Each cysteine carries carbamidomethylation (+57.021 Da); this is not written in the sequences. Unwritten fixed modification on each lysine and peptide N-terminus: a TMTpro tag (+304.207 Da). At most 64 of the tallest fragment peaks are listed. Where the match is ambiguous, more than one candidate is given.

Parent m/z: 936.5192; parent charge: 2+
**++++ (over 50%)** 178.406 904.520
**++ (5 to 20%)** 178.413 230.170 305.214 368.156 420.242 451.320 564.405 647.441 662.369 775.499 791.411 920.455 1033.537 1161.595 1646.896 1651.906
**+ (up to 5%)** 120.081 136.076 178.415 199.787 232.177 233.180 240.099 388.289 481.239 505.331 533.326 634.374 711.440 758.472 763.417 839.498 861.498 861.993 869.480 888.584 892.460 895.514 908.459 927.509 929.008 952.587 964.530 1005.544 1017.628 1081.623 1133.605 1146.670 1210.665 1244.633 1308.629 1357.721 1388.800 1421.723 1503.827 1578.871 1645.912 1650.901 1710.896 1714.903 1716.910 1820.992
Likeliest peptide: DLEEEIQM[Oxidation]LK 99%
Chemical formula: C69[13C]14H140N14[15N]4O27S
Precursor error: +1.7 ppm
Share of listed intensity explained: 56%
Bond coverage: 9 of 9
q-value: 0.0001
Protein: ELKS/Rab6-interacting/CAST family member 1 (ERC1, Q8IUD2)
Order taken from the database: none
Peak labels: 451.320: y1+, 564.405: y2+, 711.440: y3+, 839.498: y4+, 952.587: y5+, 1081.623: y6+, 1210.665: y7+, 420.242: b1+, 533.326: b2+, 662.369: b3+, 791.411: b4+, 920.455: b5+, 1033.537: b6+, 1161.595: b7+, 1308.629: b8+, 1421.723: b9+, 647.441: y3-CH4SO+, 775.499: y4-CH4SO+, 888.584: y5-CH4SO+, 1017.628: y6-CH4SO+, 1146.670: y7-CH4SO+, 1388.800: y9-CH4SO+, 1244.633: b8-CH4SO+, 1357.721: b9-CH4SO+, 505.331: a2+, 634.374: a3+, 763.417: a4+, 892.460: a5+, 1005.544: a6+, 1133.605: a7+, 904.520: precursor-CH4SO++, 927.509: precursor-H2O++, 305.214: whole tag

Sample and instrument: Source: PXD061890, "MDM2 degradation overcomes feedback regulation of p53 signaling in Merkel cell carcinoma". Source organism: Homo sapiens. The sample was digested using trypsin. Spectra were acquired by HCD fragmentation; the instrument was Orbitrap Fusion Lumos.